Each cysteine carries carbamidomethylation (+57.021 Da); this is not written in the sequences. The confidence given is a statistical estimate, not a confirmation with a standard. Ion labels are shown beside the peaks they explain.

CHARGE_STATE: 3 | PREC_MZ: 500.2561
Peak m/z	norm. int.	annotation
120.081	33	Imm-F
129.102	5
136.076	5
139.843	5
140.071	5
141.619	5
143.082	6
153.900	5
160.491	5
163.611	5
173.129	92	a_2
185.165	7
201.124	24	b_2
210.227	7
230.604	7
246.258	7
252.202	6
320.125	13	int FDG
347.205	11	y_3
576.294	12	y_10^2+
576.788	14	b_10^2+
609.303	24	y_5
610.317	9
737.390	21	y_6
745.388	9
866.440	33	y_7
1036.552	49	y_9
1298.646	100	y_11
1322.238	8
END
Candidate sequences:
* SLFDGIEKFDATR	confident
Modified residues: none
Calculated mass: 1497.7464 Da
Precursor error: +0.1 ppm
Explained intensity: 80%
Neutral mass: 1497.746 Da
Order not shown by the fragments: S1-L2, G5-I6, F9-D10, A11-R13

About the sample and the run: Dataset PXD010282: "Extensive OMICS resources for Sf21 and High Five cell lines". The study's record names Spodoptera frugiperda and Trichoplusia ni. Sample conditions: strain: High Five; material: cells; extract: tryptic peptides, high pH reversed-phase prefractionated; method: MaxQuant Andromeda peak list, HCD FTMS. The proteins underwent trypsin digestion. Fragment m/z values are singly charged equivalents where a charge could be assigned, and as recorded otherwise.